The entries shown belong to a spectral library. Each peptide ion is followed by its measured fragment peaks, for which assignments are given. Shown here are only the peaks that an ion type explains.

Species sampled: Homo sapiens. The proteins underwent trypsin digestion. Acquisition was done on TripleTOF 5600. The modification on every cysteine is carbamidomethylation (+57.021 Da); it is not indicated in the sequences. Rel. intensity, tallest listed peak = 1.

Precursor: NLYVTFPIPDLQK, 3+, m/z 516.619
200.138 = 0.12 [a2]
228.133 = 0.12 [b2]
275.172 = 0.07 [y2]
326.170 = 0.10 [IPD internal]
388.250 = 0.20 [y3]
391.198 = 0.14 [b3]
405.735 = 0.09 [y7 2+]
503.269 = 0.11 [y4]
573.291 = 0.16 [b5-H2O]
600.331 = 1.00 [y5]
720.356 = 0.07 [b6-H2O]
738.382 = 0.18 [b6]
810.459 = 0.25 [y7]
957.527 = 0.05 [y8]
1058.598 = 0.05 [y9]
Confidence in the match: 99%

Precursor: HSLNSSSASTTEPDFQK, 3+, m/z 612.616
110.073 = 0.08 [immonium H]
185.093 = 0.06 [PD-CO internal]
203.103 = 0.06 [TT internal]
213.089 = 0.09 [PD internal]
225.098 = 0.14 [b2]
258.145 = 0.10 [y2-NH3]
276.132 = 0.05 [FQ internal]
317.666 = 0.06 [y5 2+]
348.165 = 0.07 [b7-H2O 2+]
422.238 = 0.11 [y3]
452.228 = 0.12 [b4]
521.249 = 0.10 [b5-H2O]
539.267 = 0.05 [b5]
608.282 = 0.11 [b6-H2O]
626.293 = 0.06 [b6]
634.320 = 1.00 [y5]
695.319 = 0.15 [b7-H2O]
713.312 = 0.17 [b7]
745.351 = 0.16 [y6-H2O]
763.362 = 0.21 [y6]
784.364 = 0.18 [b8]
853.364 = 0.10 [b9-H2O]
864.398 = 0.20 [y7]
965.455 = 0.12 [y8]
1055.493 = 0.05 [b11-H2O]
Confidence in the match: 99%

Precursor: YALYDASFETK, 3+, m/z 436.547
86.096 = 0.12 [immonium L/I]
88.038 = 0.08 [immonium D]
129.102 = 0.05 [y1-H2O]
136.073 = 0.28 [immonium Y]
147.110 = 0.06 [y1]
157.133 = 0.08 [AL-CO internal]
185.128 = 0.05 [AL internal]
207.112 = 0.34 [a2]
230.149 = 0.07 [y2-H2O]
235.106 = 0.38 [b2]
248.163 = 0.25 [y2]
262.638 = 0.08 [y4 2+]
279.099 = 0.05 [YD internal]
306.154 = 0.11 [y5 2+]
348.194 = 0.28 [b3]
350.135 = 0.09 [YDA internal]
359.194 = 0.31 [y3-H2O]
377.206 = 0.18 [y3]
421.173 = 0.09 [DASF internal]
430.540 = 0.05 [parent-H2O 3+]
463.219 = 0.05 [ALYD internal]
511.245 = 0.05 [b4]
524.278 = 0.69 [y4]
593.302 = 0.09 [y5-H2O]
608.269 = 0.04 [b5-H2O]
611.312 = 1.00 [y5]
626.291 = 0.34 [b5]
682.342 = 0.11 [y6]
697.318 = 0.05 [b6]
779.359 = 0.10 [y7-H2O]
797.369 = 0.04 [y7]
Confidence in the match: 99%

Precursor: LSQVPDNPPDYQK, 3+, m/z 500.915
86.099 = 0.21 [immonium L/I]
101.070 = 0.32 [immonium Q]
129.103 = 0.14 [y1-H2O]
136.077 = 0.18 [immonium Y]
173.131 = 0.34 [a2]
201.123 = 0.21 [b2]
311.173 = 0.26 [b3-H2O]
315.168 = 0.18 [SQV internal]
327.129 = 0.29 [PDN internal]
374.184 = 0.47 [y6 2+]
428.251 = 0.32 [b4]
438.238 = 0.31 [y3]
440.212 = 0.18 [QVPD internal]
537.248 = 0.26 [y9 2+]
578.271 = 0.14 [y10-NH3 2+]
633.282 = 0.18 [y5-NH3]
640.338 = 0.18 [b6]
642.292 = 0.18 [y11-NH3 2+]
650.312 = 1.00 [y5]
730.335 = 0.14 [y6-NH3]
747.365 = 0.45 [y6]
754.364 = 0.53 [b7]
1056.449 = 0.16 [y9-NH3]
1073.498 = 0.28 [y9]
Confidence in the match: 99%